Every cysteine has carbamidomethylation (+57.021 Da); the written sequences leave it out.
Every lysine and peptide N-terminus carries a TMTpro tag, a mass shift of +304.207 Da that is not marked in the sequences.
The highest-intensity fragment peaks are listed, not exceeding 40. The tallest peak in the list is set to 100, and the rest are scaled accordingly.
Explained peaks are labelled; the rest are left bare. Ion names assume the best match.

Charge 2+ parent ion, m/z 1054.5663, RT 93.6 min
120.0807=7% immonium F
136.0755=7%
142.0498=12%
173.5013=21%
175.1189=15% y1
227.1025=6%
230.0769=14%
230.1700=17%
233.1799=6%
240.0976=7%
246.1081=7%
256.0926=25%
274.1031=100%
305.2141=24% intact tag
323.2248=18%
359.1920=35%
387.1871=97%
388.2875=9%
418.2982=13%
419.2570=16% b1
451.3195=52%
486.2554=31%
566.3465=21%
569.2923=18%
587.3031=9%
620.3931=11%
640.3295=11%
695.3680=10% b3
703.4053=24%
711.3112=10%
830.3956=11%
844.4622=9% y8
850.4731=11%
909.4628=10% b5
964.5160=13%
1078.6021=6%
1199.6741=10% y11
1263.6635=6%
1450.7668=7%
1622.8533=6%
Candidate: NFEVDLLEIGGSQNLR - 0.90
PTMs: only the fixed ones; Error: -2.5 ppm; Bond coverage: 5 of 15; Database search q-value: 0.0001; Protein match: ADP-ribosylation factor like GTPase 10 (Arl10, A0A8I6AS90); Precursor neutral mass: 2107.118 Da

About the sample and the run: The sample was obtained from Rattus norvegicus. Protease for the digest: trypsin. The measurements used Orbitrap Fusion as the mass spectrometer and HCD for fragmentation.